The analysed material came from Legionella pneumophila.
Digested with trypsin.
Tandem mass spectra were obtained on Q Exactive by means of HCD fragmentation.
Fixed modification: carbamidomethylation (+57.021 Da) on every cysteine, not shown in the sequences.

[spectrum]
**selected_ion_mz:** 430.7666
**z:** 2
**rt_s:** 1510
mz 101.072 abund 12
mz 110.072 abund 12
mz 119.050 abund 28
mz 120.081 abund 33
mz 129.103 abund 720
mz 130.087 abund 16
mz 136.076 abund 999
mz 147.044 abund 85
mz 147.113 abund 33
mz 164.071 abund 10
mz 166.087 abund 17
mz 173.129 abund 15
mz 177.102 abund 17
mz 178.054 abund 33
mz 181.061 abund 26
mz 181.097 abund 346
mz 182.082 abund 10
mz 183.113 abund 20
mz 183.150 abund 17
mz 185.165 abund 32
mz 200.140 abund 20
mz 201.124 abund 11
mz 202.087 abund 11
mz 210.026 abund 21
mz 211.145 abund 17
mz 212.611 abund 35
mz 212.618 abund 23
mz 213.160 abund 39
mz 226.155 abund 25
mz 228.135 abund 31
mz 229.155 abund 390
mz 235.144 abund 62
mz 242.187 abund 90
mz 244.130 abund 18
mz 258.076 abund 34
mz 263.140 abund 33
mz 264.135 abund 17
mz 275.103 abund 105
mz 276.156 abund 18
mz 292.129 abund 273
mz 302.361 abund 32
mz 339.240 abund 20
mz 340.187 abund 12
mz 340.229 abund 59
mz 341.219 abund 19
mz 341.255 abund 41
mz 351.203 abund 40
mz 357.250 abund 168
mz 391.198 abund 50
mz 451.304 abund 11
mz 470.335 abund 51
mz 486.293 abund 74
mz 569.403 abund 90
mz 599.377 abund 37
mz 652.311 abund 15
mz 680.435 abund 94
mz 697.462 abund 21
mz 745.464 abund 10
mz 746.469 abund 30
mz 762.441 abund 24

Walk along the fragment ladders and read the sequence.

Precursor: m/z 430.7666; charge: 2+; neutral mass: 859.519 Da.

y fragments, read from the C-terminus, starting with one water and one proton (19.018):
y2 229.155: +210.137 = a mass that would fit L/I + P
y3 357.250: +128.095 = K
y4 470.335: +113.085 = L/I
y5 569.403: +99.068 = V
y6 697.462: +128.059 = Q
Remainder from the last y ion to MH+: 163.06 = Y

Take a proton (1.007) as the start and read the b series from the N-terminus:
b2 292.129: +291.122 = a mass that would fit Q + Y
b3 391.198: +99.069 = V

Together the steps give YQVLK(210.137 Da), with each open stretch written as its mass. L stands for leucine or isoleucine, which have the same mass.

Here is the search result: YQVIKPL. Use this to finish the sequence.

210.137: PL, 210.137 by calculation
Total: 859.517 Da calculated, 859.519 Da from the precursor.

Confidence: high, 99%
What each peak is:
| m/z | ion |
|---|---|
| 101.072 | imm Q |
| 136.076 | imm Y |
| 185.165 | VI-CO internal |
| 200.140 | QV-CO internal |
| 211.145 | y2-H2O |
| 213.160 | VI internal |
| 226.155 | KP internal |
| 228.135 | QV internal |
| 229.155 | y2 |
| 242.187 | IK internal |
| 264.135 | a2 |
| 275.103 | b2-NH3 |
| 292.129 | b2 |
| 339.240 | y3-H2O |
| 341.219 | QVI internal |
| 341.255 | VIK internal |
| 357.250 | y3 |
| 391.198 | b3 |
| 470.335 | y4 |
| 569.403 | y5 |
| 680.435 | y6-NH3 |
| 697.462 | y6 |